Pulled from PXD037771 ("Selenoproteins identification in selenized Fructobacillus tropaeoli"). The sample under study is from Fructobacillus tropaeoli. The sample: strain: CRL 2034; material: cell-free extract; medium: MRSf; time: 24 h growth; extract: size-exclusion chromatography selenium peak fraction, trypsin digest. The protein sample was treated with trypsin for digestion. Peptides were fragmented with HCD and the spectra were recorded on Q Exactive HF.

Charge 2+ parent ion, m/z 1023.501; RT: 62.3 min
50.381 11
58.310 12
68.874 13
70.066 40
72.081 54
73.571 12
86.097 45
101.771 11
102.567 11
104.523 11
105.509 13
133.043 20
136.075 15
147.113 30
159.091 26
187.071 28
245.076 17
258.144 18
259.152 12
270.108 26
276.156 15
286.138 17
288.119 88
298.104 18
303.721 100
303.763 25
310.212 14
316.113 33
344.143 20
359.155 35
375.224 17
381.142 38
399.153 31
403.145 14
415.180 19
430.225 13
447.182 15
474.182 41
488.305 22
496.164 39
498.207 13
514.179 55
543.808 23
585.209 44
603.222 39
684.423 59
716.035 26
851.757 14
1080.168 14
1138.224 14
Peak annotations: 147.113 y1, 276.156 y2, 375.224 y3, 488.305 y4, 684.423 y6, 245.076 b2, 316.113 b3, 603.222 b6, 258.144 y2-18, 298.104 b3-18, 399.153 b4-18, 514.179 b5-18, 585.209 b6-18, 288.119 a3, 187.071 int(DA), 286.138 int(DAV), 310.212 int(PVL), 359.155 int(ATDA), 403.145 int(DATD), 70.066 immonium P, 72.081 immonium V, 86.097 immonium L/I
Best match: EDATDAVPSFDDVPVLVEK, 90%
Chemical formula: C90H140N20O34
Calculated monoisotopic mass: 2044.9841 Da
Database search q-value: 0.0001
From protein: Isoleucine--tRNA ligase (ileS, A0A3F3H804)
Position in protein: 867-885
Organism: Fructobacillus tropaeoli
Neutral mass: 2044.987 Da